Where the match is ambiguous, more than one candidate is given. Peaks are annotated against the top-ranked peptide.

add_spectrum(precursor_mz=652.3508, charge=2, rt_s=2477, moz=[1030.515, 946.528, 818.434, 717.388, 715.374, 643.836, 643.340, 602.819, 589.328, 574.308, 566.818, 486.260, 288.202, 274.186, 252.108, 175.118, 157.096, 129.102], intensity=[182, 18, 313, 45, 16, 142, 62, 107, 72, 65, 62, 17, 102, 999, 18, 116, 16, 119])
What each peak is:
- y(1), 175.12
- y(2), 274.19
- y(5), 589.33
- y(6), 717.39
- y(7), 818.43
- y(8), 946.53
- y(10)^2, 574.31
- y(11)^2, 602.82
- b(2), 157.10
- b(5), 486.26
- b(7), 715.37
- b(10), 1030.52
- a(2), 129.10
- parent-18^2, 643.34
- parent-17^2, 643.84
Potential peptides:
1. VGSNKTQSIDVR, 0.99
Error: -1.6 ppm; Share of listed intensity explained: 93%; Bonds covered: 8 of 11; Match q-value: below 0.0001; Protein: Transcriptional regulator FleQ (fleQ, Q88ET0); Location: 270-281; Species: Pseudomonas putida; Neutral mass: 1302.687 Da; Order not shown by the fragments: S3-N4, S8-D10

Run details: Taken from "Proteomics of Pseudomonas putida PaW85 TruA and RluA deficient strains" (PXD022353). Sample: Pseudomonas putida KT2440. Sample conditions: strain: PaW85 (KT2440 isogenic); material: whole cells; genotype: wild type; medium: M9 glucose + casamino acids; time: mid-log phase. Enzyme: trypsin. Data acquired on LTQ Orbitrap XL.